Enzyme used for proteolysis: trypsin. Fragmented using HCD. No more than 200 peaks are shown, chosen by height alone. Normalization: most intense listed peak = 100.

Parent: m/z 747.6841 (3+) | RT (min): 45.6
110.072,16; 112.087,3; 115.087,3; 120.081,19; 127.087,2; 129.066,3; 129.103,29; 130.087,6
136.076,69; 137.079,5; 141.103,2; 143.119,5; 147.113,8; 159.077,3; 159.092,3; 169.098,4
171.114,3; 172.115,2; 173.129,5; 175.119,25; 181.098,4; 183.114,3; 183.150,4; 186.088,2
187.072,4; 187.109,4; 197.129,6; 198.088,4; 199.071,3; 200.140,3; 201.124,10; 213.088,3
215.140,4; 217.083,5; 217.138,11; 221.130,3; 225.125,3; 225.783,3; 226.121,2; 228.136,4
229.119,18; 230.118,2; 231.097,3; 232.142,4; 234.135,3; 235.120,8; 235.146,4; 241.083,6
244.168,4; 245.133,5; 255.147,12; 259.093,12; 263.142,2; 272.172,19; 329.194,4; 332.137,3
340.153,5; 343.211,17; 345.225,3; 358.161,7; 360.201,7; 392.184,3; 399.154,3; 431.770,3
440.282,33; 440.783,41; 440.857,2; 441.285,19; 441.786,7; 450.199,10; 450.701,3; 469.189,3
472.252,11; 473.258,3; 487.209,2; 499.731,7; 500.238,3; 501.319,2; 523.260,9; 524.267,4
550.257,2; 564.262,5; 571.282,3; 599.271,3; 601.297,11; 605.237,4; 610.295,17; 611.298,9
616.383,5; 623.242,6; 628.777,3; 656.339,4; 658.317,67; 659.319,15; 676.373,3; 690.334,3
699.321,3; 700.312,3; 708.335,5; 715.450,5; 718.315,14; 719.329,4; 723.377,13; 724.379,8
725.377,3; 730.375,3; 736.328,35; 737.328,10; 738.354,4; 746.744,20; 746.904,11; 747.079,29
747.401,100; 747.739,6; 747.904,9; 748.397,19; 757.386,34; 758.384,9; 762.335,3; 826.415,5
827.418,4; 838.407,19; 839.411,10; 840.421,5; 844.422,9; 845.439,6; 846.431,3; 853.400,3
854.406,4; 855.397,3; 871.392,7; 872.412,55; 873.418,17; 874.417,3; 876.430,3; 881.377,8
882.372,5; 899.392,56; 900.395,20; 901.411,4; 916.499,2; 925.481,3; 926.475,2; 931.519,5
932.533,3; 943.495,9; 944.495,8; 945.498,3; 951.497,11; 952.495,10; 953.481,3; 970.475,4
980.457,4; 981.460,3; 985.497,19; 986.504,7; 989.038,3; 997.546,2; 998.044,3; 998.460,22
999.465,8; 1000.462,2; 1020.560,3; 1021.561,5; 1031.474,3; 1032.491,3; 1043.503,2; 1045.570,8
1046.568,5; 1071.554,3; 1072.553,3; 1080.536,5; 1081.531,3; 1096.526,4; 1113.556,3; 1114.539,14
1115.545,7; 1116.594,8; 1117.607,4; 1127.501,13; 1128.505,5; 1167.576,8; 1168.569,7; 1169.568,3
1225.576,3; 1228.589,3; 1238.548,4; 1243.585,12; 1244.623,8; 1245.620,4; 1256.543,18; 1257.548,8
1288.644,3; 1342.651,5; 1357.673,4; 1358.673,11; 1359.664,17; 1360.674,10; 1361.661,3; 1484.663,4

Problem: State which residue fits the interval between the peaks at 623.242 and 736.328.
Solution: Gap 113.086: leucine or isoleucine (L/I), residue mass 113.084.

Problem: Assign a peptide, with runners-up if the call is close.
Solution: HPDADSLYVEEIDVGEEAPR (prob. 99%)

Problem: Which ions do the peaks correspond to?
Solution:
* 175.119 = y1
* 272.172 = y2
* 343.211 = y3
* 472.252 = y4
* 601.297 = y5
* 658.317 = y6
* 757.386 = y7
* 872.412 = y8
* 985.497 = y9
* 1114.539 = y10
* 1243.585 = y11
* 1342.651 = y12
* 235.120 = b2
* 623.242 = b6
* 736.328 = b7
* 899.392 = b8
* 450.199 = b8^2
* 998.460 = b9
* 499.731 = b9^2
* 1127.501 = b10
* 1256.543 = b11
* 628.777 = b11^2
* 1484.663 = b13
* 255.147 = y2-17
* 854.406 = y8-18
* 1096.526 = y10-18
* 1225.576 = y11-18
* 844.422 = y15-18^2
* 332.137 = b3-18
* 605.237 = b6-18
* 718.315 = b7-18
* 881.377 = b8-18
* 980.457 = b9-18
* 708.335 = a7
* 871.392 = a8
* 141.103 = int. AP-28
* 159.077 = int. DA-28
* 169.098 = int. AP
* 173.129 = int. SL-28
* 183.114 = int. SL-18
* 187.072 = int. DA
* 201.124 = int. SL
* 213.088 = int. PD
* 229.119 = int. VE
* 231.097 = int. EE-28
* 235.146 = int. YV-28
* 241.083 = int. EE-18
* 259.093 = int. EE
* 263.142 = int. YV
* 340.153 = int. VEE-18
* 358.161 = int. VEE
* 392.184 = int. YVE
* 399.154 = int. PDAD
* 487.209 = int. EEID
* 599.271 = int. PDADSL
* 110.072 = immonium H
* 112.087 = immonium R-17
* 136.076 = immonium Y
* 137.079 = immonium Y iso1
* 450.701 = b8^2 iso1
* 473.258 = y4 iso1
* 500.238 = b9^2 iso1
* 659.319 = y6 iso1
* 737.328 = b7 iso1
* 758.384 = y7 iso1
* 873.418 = y8 iso1
* 874.417 = y8 iso2
* 882.372 = b8-18 iso1
* 900.395 = b8 iso1
* 981.460 = b9-18 iso1
* 986.504 = y9 iso1
* 999.465 = b9 iso1
* 1000.462 = b9 iso2
* 1115.545 = y10 iso1
* 1128.505 = b10 iso1
* 1257.548 = b11 iso1